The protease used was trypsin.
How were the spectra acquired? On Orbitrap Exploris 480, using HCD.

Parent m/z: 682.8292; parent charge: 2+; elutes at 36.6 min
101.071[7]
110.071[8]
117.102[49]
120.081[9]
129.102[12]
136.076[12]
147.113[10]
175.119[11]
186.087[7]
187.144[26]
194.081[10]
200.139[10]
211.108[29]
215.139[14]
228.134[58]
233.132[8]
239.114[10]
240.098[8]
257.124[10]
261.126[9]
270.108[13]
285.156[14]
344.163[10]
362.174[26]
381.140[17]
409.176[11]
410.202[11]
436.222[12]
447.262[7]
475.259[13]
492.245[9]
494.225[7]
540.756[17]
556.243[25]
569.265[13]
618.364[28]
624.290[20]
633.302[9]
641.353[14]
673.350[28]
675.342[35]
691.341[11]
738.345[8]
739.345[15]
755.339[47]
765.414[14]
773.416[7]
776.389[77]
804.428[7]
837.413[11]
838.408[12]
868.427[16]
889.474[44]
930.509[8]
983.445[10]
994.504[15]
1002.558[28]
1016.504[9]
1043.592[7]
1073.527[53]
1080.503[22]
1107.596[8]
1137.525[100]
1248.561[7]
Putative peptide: VQGPDLAQFM[Oxidation]DK
Posterior probability: 99%
Alternative assignments: n/a
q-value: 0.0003
Organism: Streptomyces albidoflavus
Measured neutral mass: 1363.644 Da
Order taken from the database: A7-Q8, M10-D11
Fragment annotation: 101.071 = Imm-Q | 120.081 = Imm-F | 129.102 = y1-H2O | 147.113 = y1 | 200.139 = a2 | 211.108 = b2-NH3 | 228.134 = b2 | 270.108 = int GPD | 285.156 = b3 | 409.176 = y3 | 492.245 = y4-CH4SO | 540.756 = y9 2+ | 556.243 = y4 | 569.265 = y10 2+ | 624.290 = y11-H2O 2+ | 633.302 = y11 2+ | 691.341 = y6-CH4SO | 755.339 = y6 | 804.428 = y7-CH4SO | 868.427 = y7 | 983.445 = y8 | 1016.504 = y9-CH4SO | 1073.527 = y10-CH4SO | 1080.503 = y9 | 1137.525 = y10 | 1248.561 = y11-NH3
Apparently also in the isolation window: LTM[Oxidation]LLTGTDNIR (2+, m/z 682.37): 175.119 = y1 | 215.139 = b2 | 362.174 = b3 | 475.259 = b4 | 675.342 = y6 | 776.389 = y7 | 889.474 = y8 | 1002.558 = y9